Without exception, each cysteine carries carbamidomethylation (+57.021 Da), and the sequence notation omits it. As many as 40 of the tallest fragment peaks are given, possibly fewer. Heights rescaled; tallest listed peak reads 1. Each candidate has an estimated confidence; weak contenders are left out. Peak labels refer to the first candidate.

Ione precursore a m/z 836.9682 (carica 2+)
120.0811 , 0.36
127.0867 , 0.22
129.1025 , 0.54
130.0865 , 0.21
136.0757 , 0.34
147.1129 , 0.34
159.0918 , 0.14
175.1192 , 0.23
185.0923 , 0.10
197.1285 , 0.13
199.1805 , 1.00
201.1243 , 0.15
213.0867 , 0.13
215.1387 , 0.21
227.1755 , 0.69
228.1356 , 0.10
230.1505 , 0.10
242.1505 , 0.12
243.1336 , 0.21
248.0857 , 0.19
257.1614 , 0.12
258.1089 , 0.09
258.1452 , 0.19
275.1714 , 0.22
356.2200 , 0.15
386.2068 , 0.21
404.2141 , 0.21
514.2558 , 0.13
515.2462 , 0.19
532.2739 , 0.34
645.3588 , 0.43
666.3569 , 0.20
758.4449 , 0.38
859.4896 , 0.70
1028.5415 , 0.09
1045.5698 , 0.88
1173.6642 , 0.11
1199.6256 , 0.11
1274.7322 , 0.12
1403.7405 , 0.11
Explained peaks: y1 +K at 147.1129, y2 +Q at 275.1714, y3 +E at 404.2141, y4 +Q at 532.2739, y5 +L at 645.3588, y6 +L at 758.4449, y7 +T at 859.4896, y8 +W at 1045.5698, y9 +K at 1173.6642, y1-NH3 at 130.0865, y2-H2O at 257.1614, y2-NH3 at 258.1452, y3-H2O at 386.2068, y4-NH3 at 515.2462, y8-NH3 at 1028.5415, a1 at 129.1025, int. TL-H2O at 197.1285, int. LL-CO at 199.1805, int. TL at 215.1387, int. LL at 227.1755, int. TK at 230.1505, int. LQ at 242.1505, int. LE at 243.1336, int. QE at 258.1089, imm W at 159.0918
Best candidate: (+43.01)-LLETKWTLLQEQK (0.99)
PTMs: carbamylation on the N-terminus
Elemental formula: C76H125N19O23
Calculated monoisotopic mass: 1671.9196 Da
Mass error: +1.4 ppm
Share of listed intensity explained: 75%
Bond coverage: 9 of 12
Organism: Homo sapiens

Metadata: Biological source: Homo sapiens. Recorded for this sample: material: cell line; strain: COV318. Protein cleavage by trypsin. How were the ions fragmented? By HCD.